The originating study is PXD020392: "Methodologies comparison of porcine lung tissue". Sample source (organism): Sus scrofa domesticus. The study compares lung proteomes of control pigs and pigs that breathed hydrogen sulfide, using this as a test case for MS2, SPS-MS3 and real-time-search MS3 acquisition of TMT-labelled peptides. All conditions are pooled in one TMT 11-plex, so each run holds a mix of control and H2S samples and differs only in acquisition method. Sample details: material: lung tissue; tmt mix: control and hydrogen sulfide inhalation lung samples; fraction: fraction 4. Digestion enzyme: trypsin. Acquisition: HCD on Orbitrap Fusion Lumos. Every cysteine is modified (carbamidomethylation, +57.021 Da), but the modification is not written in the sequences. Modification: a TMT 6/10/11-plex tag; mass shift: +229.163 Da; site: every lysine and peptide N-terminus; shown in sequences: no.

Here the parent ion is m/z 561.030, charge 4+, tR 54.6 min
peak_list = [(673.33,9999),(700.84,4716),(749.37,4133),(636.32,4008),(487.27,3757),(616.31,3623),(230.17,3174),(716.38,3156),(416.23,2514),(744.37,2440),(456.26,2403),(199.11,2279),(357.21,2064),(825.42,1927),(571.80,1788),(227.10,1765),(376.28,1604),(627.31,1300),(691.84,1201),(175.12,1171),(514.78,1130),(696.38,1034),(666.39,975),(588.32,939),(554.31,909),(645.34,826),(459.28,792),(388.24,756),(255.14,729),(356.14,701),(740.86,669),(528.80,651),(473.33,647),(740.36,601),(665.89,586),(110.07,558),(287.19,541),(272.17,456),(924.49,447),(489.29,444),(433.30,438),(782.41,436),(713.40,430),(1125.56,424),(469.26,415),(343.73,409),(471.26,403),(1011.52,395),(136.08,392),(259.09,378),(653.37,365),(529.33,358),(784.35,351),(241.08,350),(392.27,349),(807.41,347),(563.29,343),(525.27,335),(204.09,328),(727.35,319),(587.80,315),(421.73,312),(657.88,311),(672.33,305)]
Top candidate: GEAEGAPEENSVETRPSPR - confident
PTMs: only the fixed ones; Share of listed intensity explained: 86%; Cleavages seen: 16 of 18; Precursor neutral mass: 2240.091 Da
What each peak is: 175.12 (y1), 199.11 (internal-PE-CO), 227.10 (internal-PE), 230.17 (cleaved tag), 241.08 (internal-EE-H2O), 255.14 (y2-NH3), 259.09 (internal-EE), 272.17 (y2), 287.19 (b1), 356.14 (internal-PEE), 357.21 (y6^2), 388.24 (a2), 416.23 (b2), 421.73 (y7^2), 456.26 (y4), 459.28 (a3), 469.26 (b3-H2O), 471.26 (y8^2), 487.27 (b3), 514.78 (y9^2), 563.29 (y10-NH3^2), 571.80 (y10^2), 588.32 (a4), 616.31 (b4), 627.31 (y11-H2O^2), 636.32 (y11^2), 645.34 (a5), 673.33 (b5), 691.84 (y12-H2O^2), 696.38 (y6-NH3), 700.84 (y12^2), 713.40 (y6), 716.38 (a6), 740.36 (y13-H2O^2), 740.86 (y13-NH3^2), 744.37 (b6), 749.37 (y13^2), 825.42 (y7-NH3), 924.49 (y8-NH3), 1011.52 (y9-NH3), 1125.56 (y10-NH3)